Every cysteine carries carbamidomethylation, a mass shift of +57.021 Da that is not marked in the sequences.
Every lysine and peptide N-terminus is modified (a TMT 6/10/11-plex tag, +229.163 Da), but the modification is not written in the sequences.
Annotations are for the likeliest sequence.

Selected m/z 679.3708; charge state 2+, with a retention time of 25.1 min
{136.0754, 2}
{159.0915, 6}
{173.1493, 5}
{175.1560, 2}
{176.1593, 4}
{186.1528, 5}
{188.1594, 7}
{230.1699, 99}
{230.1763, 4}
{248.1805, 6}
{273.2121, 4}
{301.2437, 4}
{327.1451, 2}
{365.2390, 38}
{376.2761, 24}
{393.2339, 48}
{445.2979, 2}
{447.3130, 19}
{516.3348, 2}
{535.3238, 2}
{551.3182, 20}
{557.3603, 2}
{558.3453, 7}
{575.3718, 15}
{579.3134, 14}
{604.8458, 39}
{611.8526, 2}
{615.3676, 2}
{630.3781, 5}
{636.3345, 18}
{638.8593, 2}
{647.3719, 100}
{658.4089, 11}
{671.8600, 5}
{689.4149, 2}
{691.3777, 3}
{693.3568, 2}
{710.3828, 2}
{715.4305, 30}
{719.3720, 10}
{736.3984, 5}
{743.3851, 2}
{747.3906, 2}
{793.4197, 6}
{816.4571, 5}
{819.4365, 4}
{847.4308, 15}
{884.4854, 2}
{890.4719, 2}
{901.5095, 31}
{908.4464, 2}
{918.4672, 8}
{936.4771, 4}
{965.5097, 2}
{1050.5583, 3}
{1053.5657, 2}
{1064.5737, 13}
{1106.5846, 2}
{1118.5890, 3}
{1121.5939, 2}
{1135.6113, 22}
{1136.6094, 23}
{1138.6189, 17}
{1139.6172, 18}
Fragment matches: [(376.28, "y(1)+"), (447.31, "y(2)+"), (575.37, "y(3)+"), (965.51, "y(6)+"), (393.23, "b(1)+"), (579.31, "b(2)+"), (636.33, "b(3)+"), (557.36, "y(3)-H2O+"), (558.35, "y(3)-NH3+"), (658.41, "y(4)-CH4SO+"), (715.43, "y(5)-CH4SO+"), (901.51, "y(6)-CH4SO+"), (719.37, "b(4)-CH4SO+"), (847.43, "b(5)-CH4SO+"), (918.47, "b(6)-CH4SO+"), (365.24, "a(1)+"), (551.32, "a(2)+"), (647.37, "p-CH4SO++"), (136.08, "immonium Y"), (159.09, "immonium W"), (230.17, "whole tag")]
Peptide call: YWGM[Oxidation]QAK
How sure: near certain
Also possible: n/a
Calculated monoisotopic mass: 1356.7266 Da; Precursor error: +0.3 ppm; Intensity explained: 67%; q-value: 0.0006; Species: Rattus norvegicus

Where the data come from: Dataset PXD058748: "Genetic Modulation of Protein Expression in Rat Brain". Sample source (organism): Rattus norvegicus. Sample conditions: material: whole brain. The protease used was trypsin. Instrument = Orbitrap Fusion; fragmentation = HCD.